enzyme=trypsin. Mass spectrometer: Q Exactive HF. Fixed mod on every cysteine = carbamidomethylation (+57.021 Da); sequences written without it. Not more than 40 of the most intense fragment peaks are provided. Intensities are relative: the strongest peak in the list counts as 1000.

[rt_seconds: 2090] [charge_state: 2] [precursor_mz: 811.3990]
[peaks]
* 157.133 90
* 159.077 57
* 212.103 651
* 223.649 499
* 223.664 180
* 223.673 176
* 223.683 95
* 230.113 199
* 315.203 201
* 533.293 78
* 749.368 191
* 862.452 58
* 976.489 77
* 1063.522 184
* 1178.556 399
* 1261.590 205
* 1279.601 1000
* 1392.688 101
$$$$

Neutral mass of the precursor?
1620.783 Da, the result of (m/z minus 1.00728) times 2.

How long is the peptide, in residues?
Peptide length = 15 residues.

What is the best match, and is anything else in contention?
{"ASAITDSNLSEEEKK": "secure, 99%"}

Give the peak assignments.
533.293 y4
749.368 y6
862.452 y7
976.489 y8
1063.522 y9
1178.556 y10
1279.601 y11
1392.688 y12
159.077 b2
230.113 b3
1261.590 y11-H2O
212.103 b3-H2O

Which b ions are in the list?
b2 and b3.

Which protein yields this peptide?
AIG1-type G domain-containing protein (KK1_021100, A0A151UC35), residues 143 to 157.